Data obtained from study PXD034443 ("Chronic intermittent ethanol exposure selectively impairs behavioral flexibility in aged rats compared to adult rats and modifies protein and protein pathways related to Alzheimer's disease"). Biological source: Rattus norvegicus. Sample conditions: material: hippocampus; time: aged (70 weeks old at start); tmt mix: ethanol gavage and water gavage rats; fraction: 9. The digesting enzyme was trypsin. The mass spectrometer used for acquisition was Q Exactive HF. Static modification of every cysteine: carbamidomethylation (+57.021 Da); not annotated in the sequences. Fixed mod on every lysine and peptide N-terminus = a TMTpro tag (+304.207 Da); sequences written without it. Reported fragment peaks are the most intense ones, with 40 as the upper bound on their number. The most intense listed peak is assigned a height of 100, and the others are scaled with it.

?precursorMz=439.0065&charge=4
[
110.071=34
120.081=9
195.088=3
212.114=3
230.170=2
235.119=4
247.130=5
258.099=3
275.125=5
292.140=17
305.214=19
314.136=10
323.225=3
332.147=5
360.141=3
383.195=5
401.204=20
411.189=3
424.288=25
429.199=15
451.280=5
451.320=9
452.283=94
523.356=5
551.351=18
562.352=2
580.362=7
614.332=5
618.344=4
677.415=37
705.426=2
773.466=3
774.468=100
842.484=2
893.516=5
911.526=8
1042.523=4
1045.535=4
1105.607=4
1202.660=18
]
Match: FVPGHHPPEK
Match confidence: confident, 99%
PTMs: only the fixed ones | Monoisotopic mass: 1751.9968 Da | Mass error: +0.0 ppm | Neutral mass: 1751.997 Da | Stretches of unproven order: none
Fragment matches: y(1)+ +K = 451.32; y(2)+ +E = 580.36; y(3)+ +P = 677.42; y(4)+ +P = 774.47; y(5)+ +H = 911.53; y(7)+ +GH = 1105.61; y(8)+ +P = 1202.66; b(1)+ +F = 452.28; b(2)+ +V = 551.35; b(4)+ +PG = 705.43; b(5)+ +H = 842.48; y(2)-H2O+ = 562.35; y(5)-H2O+ = 893.52; a(1)+ = 424.29; a(2)+ = 523.36; internal GH = 195.09; internal HP = 235.12; internal HH-CO = 247.13; internal HH = 275.13; internal PGH = 292.14; internal GHH = 332.15; internal PGHH = 429.20; Imm-H = 110.07; Imm-F = 120.08; intact tag = 305.21